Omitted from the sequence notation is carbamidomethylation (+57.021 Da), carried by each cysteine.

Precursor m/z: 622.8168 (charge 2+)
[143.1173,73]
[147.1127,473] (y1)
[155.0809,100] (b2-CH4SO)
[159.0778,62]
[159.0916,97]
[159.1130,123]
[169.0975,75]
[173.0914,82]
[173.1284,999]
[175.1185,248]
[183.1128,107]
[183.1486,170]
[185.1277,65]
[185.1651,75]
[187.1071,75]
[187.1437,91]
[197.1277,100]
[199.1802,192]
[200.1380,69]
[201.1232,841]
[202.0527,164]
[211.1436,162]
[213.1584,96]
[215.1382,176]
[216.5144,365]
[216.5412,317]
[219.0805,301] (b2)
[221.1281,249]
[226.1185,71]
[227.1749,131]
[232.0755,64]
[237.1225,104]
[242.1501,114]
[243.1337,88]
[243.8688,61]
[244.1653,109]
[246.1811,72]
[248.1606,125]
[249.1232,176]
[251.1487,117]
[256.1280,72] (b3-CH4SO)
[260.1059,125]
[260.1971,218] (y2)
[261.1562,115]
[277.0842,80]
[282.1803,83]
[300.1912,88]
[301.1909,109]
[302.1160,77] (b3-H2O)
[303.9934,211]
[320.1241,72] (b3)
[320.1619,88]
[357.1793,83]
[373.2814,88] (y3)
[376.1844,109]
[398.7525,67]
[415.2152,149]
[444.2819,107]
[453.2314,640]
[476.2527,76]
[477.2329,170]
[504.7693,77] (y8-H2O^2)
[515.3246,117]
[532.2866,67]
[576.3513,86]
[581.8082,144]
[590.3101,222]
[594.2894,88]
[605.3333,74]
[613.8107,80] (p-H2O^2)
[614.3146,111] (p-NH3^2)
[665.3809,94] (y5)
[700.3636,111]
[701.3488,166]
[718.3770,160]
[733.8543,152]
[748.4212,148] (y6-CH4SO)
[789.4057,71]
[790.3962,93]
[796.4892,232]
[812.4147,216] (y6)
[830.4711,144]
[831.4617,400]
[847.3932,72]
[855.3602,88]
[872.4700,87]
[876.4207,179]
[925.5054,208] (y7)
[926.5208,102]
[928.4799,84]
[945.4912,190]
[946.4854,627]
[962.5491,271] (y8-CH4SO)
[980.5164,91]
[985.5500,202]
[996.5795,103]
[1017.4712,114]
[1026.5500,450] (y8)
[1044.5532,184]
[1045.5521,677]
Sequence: AM[Oxidation]TLM[Oxidation]EYLIK (0.90)
Elemental formula: C55H93N11O17S2
Monoisotopic mass: 1243.6192 Da
Explained intensity: 18%
Backbone bonds with an ion: 7 of 9
Protein's organism: Bos taurus
Observed mass: 1243.619 Da

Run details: In terms of species, the sample is from Bos taurus. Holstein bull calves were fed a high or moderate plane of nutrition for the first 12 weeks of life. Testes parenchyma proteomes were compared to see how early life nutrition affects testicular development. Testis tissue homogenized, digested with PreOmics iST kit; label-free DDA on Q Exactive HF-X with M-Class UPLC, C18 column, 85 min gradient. Sample conditions: material: testes parenchyma. Peptides were produced with trypsin as the protease. Fragmentation = HCD.